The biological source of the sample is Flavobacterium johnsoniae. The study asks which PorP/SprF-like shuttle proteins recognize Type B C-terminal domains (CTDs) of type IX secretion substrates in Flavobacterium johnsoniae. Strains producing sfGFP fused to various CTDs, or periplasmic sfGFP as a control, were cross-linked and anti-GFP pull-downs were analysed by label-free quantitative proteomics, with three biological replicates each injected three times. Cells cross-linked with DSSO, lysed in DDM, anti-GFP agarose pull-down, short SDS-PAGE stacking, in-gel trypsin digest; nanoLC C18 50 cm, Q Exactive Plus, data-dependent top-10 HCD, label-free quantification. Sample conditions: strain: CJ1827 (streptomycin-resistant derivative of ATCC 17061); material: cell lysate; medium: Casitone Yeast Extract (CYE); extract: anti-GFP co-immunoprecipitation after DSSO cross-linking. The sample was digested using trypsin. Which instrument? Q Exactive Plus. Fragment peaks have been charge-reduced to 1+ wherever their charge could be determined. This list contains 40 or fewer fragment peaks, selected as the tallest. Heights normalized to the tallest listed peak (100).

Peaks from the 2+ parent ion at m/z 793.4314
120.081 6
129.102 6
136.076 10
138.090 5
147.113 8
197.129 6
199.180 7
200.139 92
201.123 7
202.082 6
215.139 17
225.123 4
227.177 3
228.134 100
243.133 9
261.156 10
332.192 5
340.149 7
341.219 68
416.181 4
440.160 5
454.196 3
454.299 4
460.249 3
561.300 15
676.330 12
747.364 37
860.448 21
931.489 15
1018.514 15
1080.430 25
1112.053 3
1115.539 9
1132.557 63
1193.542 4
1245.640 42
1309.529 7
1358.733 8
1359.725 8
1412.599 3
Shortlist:
* (cam)-GLLINSAIADTQANK (likely)
Peaks accounted for: y1 +K 147.113, y2 +N 261.156, y3 +A 332.192, y4 +Q 460.249, y5 +T 561.300, y6 +D 676.330, y7 +A 747.364, y8 +I 860.448, y9 +A 931.489, y10 +S 1018.514, y11 +N 1132.557, y12 +I 1245.640, y13 +L 1358.733, b2 +(cam)-GL 228.134, b3 +L 341.219, b4 +I 454.299, y1-18 129.102, y11-17 1115.539, a2 200.139, int. LL-28 199.180, int. NS 202.082, int. LL 227.177, int. ADTQ 416.181, y13 iso1 1359.725